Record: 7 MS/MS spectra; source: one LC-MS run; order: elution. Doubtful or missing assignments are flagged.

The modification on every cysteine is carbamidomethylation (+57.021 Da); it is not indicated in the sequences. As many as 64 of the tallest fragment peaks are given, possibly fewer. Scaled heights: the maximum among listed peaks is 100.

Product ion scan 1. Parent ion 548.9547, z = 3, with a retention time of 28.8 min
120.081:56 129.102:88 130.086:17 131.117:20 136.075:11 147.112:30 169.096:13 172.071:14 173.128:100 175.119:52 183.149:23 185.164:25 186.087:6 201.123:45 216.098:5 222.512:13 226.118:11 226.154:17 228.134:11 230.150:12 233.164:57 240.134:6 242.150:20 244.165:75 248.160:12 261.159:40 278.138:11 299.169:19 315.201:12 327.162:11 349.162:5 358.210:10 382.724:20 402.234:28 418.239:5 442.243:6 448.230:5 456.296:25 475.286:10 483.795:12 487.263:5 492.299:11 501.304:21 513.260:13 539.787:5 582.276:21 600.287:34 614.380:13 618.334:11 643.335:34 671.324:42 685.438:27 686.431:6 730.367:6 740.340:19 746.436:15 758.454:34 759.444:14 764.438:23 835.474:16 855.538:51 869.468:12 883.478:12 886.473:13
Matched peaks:
y1 +K	147.112
y2 +P	244.165
y3 +A	315.201
y4 +S	402.234
y5 +V	501.304
y6 +L	614.380
y8 +GS	758.454
y10^2 +SQ	487.263
b5	513.260
b6 +S	600.287
b7 +A	671.324
y1-H2O	129.102
y1-NH3	130.086
y2-H2O	226.154
y5-H2O^2	242.150
y9-NH3	869.468
b6-H2O	582.276
b7-H2O^2	327.162
b8-H2O	740.340
a7	643.335
GSA internal	216.098
Sequences that fit:
  RPAMGSASQGSLVSAPK selected as M+1, confident
Monoisotopic mass: 1642.8461 Da

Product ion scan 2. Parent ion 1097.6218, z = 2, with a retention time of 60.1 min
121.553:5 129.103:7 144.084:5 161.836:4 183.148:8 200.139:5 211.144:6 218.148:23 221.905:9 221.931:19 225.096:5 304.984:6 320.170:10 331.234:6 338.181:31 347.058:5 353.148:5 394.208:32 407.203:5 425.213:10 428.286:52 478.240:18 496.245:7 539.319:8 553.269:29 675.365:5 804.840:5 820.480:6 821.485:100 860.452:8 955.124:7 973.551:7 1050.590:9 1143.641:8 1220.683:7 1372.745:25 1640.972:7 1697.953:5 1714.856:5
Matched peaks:
y2 +AK	218.148
y3 +L	331.234
y4 +P	428.286
y8	821.485
y11 +SAA	1050.590
y13 +AV	1220.683
y17	1640.972
b3 +SLH	338.181
b4 +S	425.213
b5 +A	496.245
b6 +G	553.269
b9 +PPL	860.452
b10 +L	973.551
b12 +AV	1143.641
b15 +SAA	1372.745
y1-H2O	129.103
y2-H2O	200.139
y5-NH3	539.319
b3-H2O	320.170
b4-H2O	407.203
b5-H2O	478.240
PL-CO internal	183.148
PL internal	211.144
HS internal	225.096
PPAQ internal	394.208
Sequences that fit:
  SLHSAGPPLLAVSAAPPAQPLAK selected as M+1, confident
Monoisotopic mass: 2192.2317 Da

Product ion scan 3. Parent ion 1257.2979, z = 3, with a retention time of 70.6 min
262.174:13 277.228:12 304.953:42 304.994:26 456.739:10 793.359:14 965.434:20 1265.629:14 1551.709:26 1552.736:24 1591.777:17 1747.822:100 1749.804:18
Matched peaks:
y7	793.359
y9 +TA	965.434
y15	1551.709
y17 +PV	1747.822
Sequences that fit:
  SEQLTPHSQASVTQNITVVPVPSTGLMTAGVSCSQR selected as M+2, tentative

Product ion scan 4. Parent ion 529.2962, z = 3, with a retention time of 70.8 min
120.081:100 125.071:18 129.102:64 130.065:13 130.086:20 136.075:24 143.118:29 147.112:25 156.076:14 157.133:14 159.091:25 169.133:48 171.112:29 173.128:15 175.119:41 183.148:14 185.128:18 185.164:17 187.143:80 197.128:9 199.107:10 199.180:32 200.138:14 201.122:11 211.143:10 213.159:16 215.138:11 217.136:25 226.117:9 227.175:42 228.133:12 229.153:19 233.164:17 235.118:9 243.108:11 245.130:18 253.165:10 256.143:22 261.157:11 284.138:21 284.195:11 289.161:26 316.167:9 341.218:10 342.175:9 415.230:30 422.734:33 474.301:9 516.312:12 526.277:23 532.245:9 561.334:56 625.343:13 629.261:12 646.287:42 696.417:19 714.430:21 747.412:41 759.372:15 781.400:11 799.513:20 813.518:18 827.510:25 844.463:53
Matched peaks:
y1 +R	175.119
y2 +N	289.161
y4 +QN[Deamidated]	532.245
y5 +N	646.287
y6 +L	759.372
b6	714.430
b7 +L	827.510
y5-NH3	629.261
b2-NH3	253.165
b6-H2O	696.417
a7	799.513
LLN internal	341.218
F immonium	120.081
Sequences that fit:
  LRPLFSLLNQN[Deamidated]NR, leaning
  LRPLFSLLNQNN[Deamidated]R, doubtful
The site of the modification is ambiguous.

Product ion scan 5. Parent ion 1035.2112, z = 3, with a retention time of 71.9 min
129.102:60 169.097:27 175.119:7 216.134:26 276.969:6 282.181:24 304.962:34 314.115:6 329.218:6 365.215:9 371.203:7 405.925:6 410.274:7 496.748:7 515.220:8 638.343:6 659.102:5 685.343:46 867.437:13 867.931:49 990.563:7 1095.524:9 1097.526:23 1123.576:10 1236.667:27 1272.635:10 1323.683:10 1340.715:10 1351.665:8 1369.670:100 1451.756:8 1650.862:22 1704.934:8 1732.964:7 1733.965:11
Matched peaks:
y3 +HSK	371.203
y12	1272.635
y13 +P	1369.670
y13^2	685.343
y16 +PAI	1650.862
b4	515.220
b10	1123.576
b11 +L	1236.667
b12 +S	1323.683
b16	1732.964
y1-H2O	129.102
y2-H2O	216.134
y13-H2O	1351.665
b9-H2O^2	496.748
PA internal	169.097
PAI internal	282.181
LSK internal	329.218
KPAI internal	410.274
b16 13C	1733.965
Sequences that fit:
  QDDRPPLTSLLSKPAIPPVASSTDMLHSK selected as M+2, fairly confident
Monoisotopic mass: 3100.6227 Da

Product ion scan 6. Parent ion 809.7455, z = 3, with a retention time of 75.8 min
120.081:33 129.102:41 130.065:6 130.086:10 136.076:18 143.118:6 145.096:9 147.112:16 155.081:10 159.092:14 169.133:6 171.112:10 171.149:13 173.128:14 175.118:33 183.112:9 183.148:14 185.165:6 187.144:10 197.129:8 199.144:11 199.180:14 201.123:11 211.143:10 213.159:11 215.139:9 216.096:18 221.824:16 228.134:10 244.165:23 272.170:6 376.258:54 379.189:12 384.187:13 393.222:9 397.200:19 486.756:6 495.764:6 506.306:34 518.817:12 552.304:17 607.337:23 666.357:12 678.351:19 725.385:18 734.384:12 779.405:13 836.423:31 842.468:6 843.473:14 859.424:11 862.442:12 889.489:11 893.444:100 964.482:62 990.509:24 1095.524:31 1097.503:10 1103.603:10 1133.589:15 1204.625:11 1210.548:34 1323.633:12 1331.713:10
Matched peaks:
y1 +R	175.118
y3 +AF	393.222
y4 +I	506.306
y6 +GD	678.351
y7 +T	779.405
y8 +G	836.423
y9 +G	893.444
y10 +A	964.482
y11 +M	1095.524
y12 +D	1210.548
y13 +L	1323.633
b3 +KMH	397.200
b5 +PL	607.337
b9	990.509
b9^2	495.764
b10 +L	1103.603
b10^2	552.304
b12 +LD	1331.713
b12^2	666.357
b3-H2O	379.189
b9-H2O^2	486.756
PG internal	155.081
PL-CO internal	183.148
PL internal	211.143
GGT internal	216.096
PGTQ internal	384.187
F immonium	120.081
Sequences that fit:
  KMHPLPGTQLLDMAGGTGDIAFR selected as M+1, confident
Monoisotopic mass: 2425.2246 Da

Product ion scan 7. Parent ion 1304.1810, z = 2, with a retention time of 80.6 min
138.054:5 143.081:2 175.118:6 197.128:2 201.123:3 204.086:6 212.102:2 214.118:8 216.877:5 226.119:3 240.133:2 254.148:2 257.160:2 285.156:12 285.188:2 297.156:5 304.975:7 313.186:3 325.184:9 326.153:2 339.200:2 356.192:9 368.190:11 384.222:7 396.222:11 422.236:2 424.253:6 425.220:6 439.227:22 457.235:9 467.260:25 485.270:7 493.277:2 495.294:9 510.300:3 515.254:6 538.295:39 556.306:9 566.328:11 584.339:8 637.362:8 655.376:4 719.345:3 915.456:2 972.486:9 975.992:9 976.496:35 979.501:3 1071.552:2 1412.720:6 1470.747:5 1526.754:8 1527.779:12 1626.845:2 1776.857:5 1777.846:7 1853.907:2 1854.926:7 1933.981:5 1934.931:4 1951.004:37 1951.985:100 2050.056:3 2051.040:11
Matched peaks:
y1 +R	175.118
y5	515.254
y7 +GF	719.345
y9 +PV	915.456
y10 +G	972.486
y11 +V	1071.552
y14 +PPF	1412.720
y16 +GG	1526.754
y19 +PMV	1853.907
y20^2 +P	975.992
y21 +V	2050.056
b2 +AA	143.081
b3 +A	214.118
b4 +A	285.156
b5 +A	356.192
b6 +T	457.235
b7 +V	556.306
b8 +V	655.376
b6-H2O	439.227
b7-H2O	538.295
b8-H2O	637.362
a4	257.160
GGP internal	212.102
GPA internal	226.119
VGP internal	254.148
PPM internal	326.153
VPPM internal	425.220
y20^2 13C	976.496
Sequences that fit:
  AAAAATVVPPMVGGPPFVGPVGFGPADR selected as M+2, confident
Monoisotopic mass: 2604.3523 Da

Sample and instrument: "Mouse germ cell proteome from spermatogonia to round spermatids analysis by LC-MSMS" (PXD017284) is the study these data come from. Species of origin: Mus musculus. Sample conditions: material: male germ cells; fraction: fraction 5. Protein digestion was performed with trypsin. The spectra come from Q Exactive HF, and fragmentation was by HCD.